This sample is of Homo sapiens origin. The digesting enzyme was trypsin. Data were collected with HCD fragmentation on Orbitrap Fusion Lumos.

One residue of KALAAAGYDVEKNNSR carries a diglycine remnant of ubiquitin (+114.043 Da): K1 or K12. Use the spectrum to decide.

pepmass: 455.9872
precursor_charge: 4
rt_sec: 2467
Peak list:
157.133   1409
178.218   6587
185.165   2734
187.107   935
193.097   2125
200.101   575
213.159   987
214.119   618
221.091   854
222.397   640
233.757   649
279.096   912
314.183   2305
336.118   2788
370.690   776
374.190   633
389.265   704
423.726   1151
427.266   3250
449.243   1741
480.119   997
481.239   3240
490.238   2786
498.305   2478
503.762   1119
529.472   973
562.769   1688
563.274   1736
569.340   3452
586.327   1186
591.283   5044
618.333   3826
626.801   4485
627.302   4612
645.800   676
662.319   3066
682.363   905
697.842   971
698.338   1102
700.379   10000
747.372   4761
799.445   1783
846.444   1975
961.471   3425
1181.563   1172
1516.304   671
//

y10^2 at 591.283, y11^2 at 626.801 and y6 at 747.372 can be explained by K1 but not by K12. Modified at K1: K(+114.04)ALAAAGYDVEKNNSR.

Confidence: firm
Ion assignments:
  193.10 int GY-CO
  200.10 int AAG
  214.12 int AAA
  221.09 int GY
  279.10 int YD
  314.18 b2
  336.12 int GYD
  374.19 y6^2
  423.73 y7^2
  427.27 b3
  481.24 y8^2
  490.24 y4
  498.31 b4
  562.77 y9^2
  563.27 y9^2 isotope
  569.34 b5
  591.28 y10^2
  618.33 y5
  626.80 y11^2
  627.30 y11^2 isotope
  662.32 y12^2
  697.84 y13^2
  698.34 y13^2 isotope
  747.37 y6
  846.44 y7
  961.47 y8
  1181.56 y10